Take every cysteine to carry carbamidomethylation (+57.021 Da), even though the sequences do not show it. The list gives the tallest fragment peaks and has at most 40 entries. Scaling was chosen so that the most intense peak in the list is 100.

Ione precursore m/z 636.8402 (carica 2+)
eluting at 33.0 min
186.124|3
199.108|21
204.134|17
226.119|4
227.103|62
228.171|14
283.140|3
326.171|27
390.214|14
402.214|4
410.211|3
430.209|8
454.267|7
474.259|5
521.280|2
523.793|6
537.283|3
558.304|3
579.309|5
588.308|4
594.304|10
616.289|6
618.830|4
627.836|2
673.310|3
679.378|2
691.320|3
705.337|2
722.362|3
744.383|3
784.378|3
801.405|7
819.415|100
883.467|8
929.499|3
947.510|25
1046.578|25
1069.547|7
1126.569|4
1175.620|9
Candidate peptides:
1. PEVKPQGFWGK	0.99
Modifications: none
Molecular formula: C61H89N15O15
Calculated mass: 1271.6663 Da
Error: -0.3 ppm
Share of listed intensity explained: 93%
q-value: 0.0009
Protein match: ATP synthase f chain-like protein (CTHT_0039330, G0S3Y6)
Protein's organism: Chaetomium thermophilum
Observed mass: 1271.666 Da
Termini: one end was not made by the enzyme
Residues whose order the peaks leave open: none
Peaks accounted for:
  186.124 y2-18
  199.108 a2
  204.134 y2
  226.119 PQ internal
  227.103 b2
  228.171 VK internal
  283.140 PQG internal
  326.171 b3
  390.214 y3
  410.211 y7^2+
  430.209 PQGF internal
  454.267 b4
  474.259 y8^2+
  523.793 y9^2+
  537.283 y4
  579.309 y10-18^2+
  588.308 y10^2+
  594.304 y5
  616.289 PQGFW internal
  627.836 precursor-18^2+
  673.310 PQGFWG internal
  679.378 b6
  705.337 y6-17
  722.362 y6
  819.415 y7
  883.467 b8
  947.510 y8
  1046.578 y9
  1069.547 b9
  1126.569 b10
  1175.620 y10

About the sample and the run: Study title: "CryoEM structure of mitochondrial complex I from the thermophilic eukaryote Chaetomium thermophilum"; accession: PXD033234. Taxonomy: Thermochaetoides thermophila. Recorded for this sample: material: purified mitochondrial complex I. Peptides were generated by digestion with trypsin. Recorded with HCD fragmentation (instrument: Orbitrap Fusion Lumos).